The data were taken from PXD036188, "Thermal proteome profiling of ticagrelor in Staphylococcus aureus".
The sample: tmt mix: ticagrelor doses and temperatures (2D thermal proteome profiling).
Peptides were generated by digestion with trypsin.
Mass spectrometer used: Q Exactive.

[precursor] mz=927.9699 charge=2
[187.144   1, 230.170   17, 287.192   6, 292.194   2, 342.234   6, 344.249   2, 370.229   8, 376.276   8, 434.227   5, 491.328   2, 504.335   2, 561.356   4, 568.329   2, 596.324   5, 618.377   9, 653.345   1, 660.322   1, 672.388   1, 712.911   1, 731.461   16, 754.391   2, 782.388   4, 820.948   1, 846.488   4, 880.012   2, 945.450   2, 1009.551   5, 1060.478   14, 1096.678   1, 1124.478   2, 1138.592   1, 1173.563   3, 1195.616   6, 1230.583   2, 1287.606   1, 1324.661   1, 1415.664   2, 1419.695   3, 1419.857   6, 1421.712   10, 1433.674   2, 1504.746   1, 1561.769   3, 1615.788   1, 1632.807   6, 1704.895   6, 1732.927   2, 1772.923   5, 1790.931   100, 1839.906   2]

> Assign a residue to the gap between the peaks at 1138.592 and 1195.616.
Peak-to-peak difference 57.024; matches glycine (G), residue mass 57.021.

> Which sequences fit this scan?
(+229.16)-GM(+15.99)PEGEYDLGGQK(+229.16), 99%

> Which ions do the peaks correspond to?
230.170 whole tag; 287.192 b1; 370.229 b2-CH4SO; 376.276 y1; 434.227 b2; 504.335 y2; 561.356 y3; 596.324 b4-CH4SO; 618.377 y4; 653.345 b5-CH4SO; 660.322 b4; 731.461 y5; 782.388 b6-CH4SO; 846.488 y6; 945.450 b7-CH4SO; 1009.551 y7; 1060.478 b8-CH4SO; 1124.478 b8; 1138.592 y8; 1173.563 b9-CH4SO; 1195.616 y9; 1230.583 b10-CH4SO; 1287.606 b11-CH4SO; 1324.661 y10; 1415.664 b12-CH4SO; 1421.712 y11; 1504.746 y12-CH4SO

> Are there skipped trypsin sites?
It has none.